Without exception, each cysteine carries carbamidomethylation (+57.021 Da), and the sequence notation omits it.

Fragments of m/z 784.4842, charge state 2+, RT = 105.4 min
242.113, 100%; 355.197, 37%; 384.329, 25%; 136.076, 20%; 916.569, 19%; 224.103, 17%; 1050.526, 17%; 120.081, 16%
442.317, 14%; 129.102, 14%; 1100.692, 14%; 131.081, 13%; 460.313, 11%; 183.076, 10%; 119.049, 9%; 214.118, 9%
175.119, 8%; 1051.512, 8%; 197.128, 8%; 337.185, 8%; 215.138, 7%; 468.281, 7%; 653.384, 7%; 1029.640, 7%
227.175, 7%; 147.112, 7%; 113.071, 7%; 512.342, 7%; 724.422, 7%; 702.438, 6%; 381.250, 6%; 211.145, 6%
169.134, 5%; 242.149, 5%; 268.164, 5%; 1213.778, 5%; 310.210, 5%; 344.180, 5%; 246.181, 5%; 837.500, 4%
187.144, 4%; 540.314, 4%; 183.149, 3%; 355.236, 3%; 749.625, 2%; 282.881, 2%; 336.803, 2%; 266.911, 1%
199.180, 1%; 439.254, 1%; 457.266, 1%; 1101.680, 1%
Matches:
#1 [Acetyl]-AQLLALTLLETIVK (85%)
#2 anything else (15%)
PTMs: acetylation on the N-terminus | Chemical formula: C73H130N16O21 | Theoretical neutral mass: 1566.9596 Da | Explained intensity: 57% | Neutral mass: 1566.954 Da
Explained peaks:
129.102 → y1-18
147.112 → y1
187.144 → internal LT-28
197.128 → internal LT-18
199.180 → internal LL-28
214.118 → a2
215.138 → internal LT
224.103 → b2-18
227.175 → internal LL
242.113 → b2
242.149 → internal QL
246.181 → y2
337.185 → b3-18
344.180 → internal LET
355.197 → b3
355.236 → internal QLL
457.266 → internal TLLE
460.313 → y4
468.281 → b4
702.438 → y6
916.569 → y8
1100.692 → y10
1213.778 → y11

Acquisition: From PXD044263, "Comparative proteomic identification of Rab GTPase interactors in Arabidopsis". The specimen is from Arabidopsis thaliana. Sample details: strain: Col-0; material: roots; treatment: naphthyl acetic acid; dose: 5 µM; time: 3 days after treatment (17 days growth); medium: 0.3x Murashige and Skoog, 1% sucrose, liquid; extract: anti-GFP co-immunoprecipitation of crosslinked microsomes. Protein digestion was performed with trypsin. MS/MS acquired on Q Exactive.